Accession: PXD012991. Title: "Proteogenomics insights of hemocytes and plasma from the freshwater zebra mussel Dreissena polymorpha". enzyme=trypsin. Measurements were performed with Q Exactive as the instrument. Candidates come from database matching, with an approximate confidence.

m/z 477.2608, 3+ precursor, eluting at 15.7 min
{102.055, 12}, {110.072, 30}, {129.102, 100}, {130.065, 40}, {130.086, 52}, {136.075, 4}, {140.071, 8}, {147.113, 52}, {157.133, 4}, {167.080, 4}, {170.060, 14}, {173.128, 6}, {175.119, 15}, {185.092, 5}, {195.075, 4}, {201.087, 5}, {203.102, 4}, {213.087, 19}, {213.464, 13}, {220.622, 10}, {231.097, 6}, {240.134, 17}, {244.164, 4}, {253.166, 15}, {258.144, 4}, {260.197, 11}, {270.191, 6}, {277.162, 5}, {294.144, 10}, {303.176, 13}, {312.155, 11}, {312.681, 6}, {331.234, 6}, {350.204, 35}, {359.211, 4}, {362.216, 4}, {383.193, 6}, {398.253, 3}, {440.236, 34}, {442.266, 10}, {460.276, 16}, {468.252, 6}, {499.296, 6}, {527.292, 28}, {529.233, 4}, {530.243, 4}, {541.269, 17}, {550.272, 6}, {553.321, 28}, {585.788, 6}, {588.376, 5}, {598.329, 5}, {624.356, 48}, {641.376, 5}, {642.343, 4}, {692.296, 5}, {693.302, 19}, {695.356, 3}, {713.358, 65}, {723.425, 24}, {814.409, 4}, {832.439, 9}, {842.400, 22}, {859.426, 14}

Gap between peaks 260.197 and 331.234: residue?
Observed difference: 71.037. Matching residue: alanine (A). Residue mass: 71.037.

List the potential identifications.
LRQEADEKEALK - 99%

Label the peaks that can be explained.
* 102.055 = immonium E
* 129.102 = y(1)-H2O
* 130.086 = y(1)-NH3
* 147.113 = y(1)
* 253.166 = b(2)-NH3
* 260.197 = y(2)
* 270.191 = b(2)
* 331.234 = y(3)
* 350.204 = y(6)-H2O^2
* 359.211 = y(6)^2
* 398.253 = b(3)
* 442.266 = y(4)-H2O
* 460.276 = y(4)
* 499.296 = a(4)
* 527.292 = b(4)
* 541.269 = b(9)-H2O^2
* 550.272 = b(9)^2
* 585.788 = b(10)^2
* 588.376 = y(5)
* 598.329 = b(5)
* 713.358 = b(6)
* 814.409 = a(7)
* 832.439 = y(7)
* 842.400 = b(7)
Probable second peptide in the scan: ETVALHQR [z=2] - y(1) 175.119, b(2) 231.097, y(2) 303.176, y(3) 440.236, y(4) 553.321, y(5) 624.356, y(6) 723.425